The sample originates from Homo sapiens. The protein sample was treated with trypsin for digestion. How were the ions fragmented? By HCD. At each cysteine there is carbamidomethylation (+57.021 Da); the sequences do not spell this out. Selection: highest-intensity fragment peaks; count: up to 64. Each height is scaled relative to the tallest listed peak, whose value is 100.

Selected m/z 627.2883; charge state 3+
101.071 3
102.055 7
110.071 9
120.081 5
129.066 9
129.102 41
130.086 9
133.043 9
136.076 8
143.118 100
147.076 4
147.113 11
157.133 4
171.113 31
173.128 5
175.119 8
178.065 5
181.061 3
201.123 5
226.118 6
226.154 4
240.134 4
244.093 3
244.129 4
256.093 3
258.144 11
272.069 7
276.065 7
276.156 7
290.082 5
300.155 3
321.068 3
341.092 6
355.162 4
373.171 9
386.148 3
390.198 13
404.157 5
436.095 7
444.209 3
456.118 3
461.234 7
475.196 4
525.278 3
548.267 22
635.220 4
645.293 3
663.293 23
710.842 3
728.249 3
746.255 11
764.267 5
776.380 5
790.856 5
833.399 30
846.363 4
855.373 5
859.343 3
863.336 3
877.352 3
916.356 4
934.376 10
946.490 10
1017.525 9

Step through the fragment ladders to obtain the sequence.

The neutral mass is 1878.843 Da for the 3+ precursor at m/z 627.2883.

y ions: C-terminus first, starting mass water plus a proton (19.018):
y1 147.113: +128.095 = K
y2 276.156: +129.043 = E
y3 390.198: +114.042 = N
y4 461.234: +71.036 = A
y5 548.267: +87.033 = S
y6 663.293: +115.026 = D
y7 776.380: +113.087 = L/I
y8 833.399: +57.019 = G
y9 946.490: +113.091 = L/I
y10 1017.525: +71.035 = A
What remains between the final y ion and the whole peptide (MH+)? 862.33 = a gap, left open

Stepping through the b ions from the N-terminus, beginning from a proton (1.007):
b2 171.113: +170.106 = perhaps A + V, or G + L/I (order unknown)
b3 300.155: +129.042 = E
b? 863.336: +563.181 = a gap, left open
b? 934.376: +71.040 = A

Result: <170.106>E<563.181>ALGLDSANEK, incomplete where a mass is shown. Read L as L or I.

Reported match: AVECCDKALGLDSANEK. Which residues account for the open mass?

- AV: calculated 170.106, observed 170.106
- C[+57.0215]C[+57.0215]DK: calculated 563.183, observed 563.181
The whole peptide comes to 1878.845 Da, against 1878.843 measured.

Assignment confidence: confident, 99%
Matched peaks: [(147.113, "y1 +K"), (276.156, "y2 +E"), (390.198, "y3 +N"), (461.234, "y4 +A"), (548.267, "y5 +S"), (663.293, "y6 +D"), (776.380, "y7 +L"), (833.399, "y8 +G"), (946.490, "y9 +L"), (1017.525, "y10 +A"), (710.842, "y13^2 +CDK"), (790.856, "y14^2 +C"), (855.373, "y15^2 +E"), (171.113, "b2 +AV"), (300.155, "b3 +E"), (863.336, "b7"), (934.376, "b8 +A"), (129.102, "y1-H2O"), (130.086, "y1-NH3"), (258.144, "y2-H2O"), (373.171, "y3-NH3"), (444.209, "y4-NH3"), (916.356, "b8-H2O"), (143.118, "a2"), (244.093, "int(NE)"), (244.129, "int(DK)"), (272.069, "int(EC-H2O)"), (276.065, "int(CD)"), (290.082, "int(EC)"), (321.068, "int(CC)"), (404.157, "int(CDK)"), (436.095, "int(CCD)"), (475.196, "int(CDKA)"), (102.055, "immonium E"), (133.043, "immonium C(cam)")]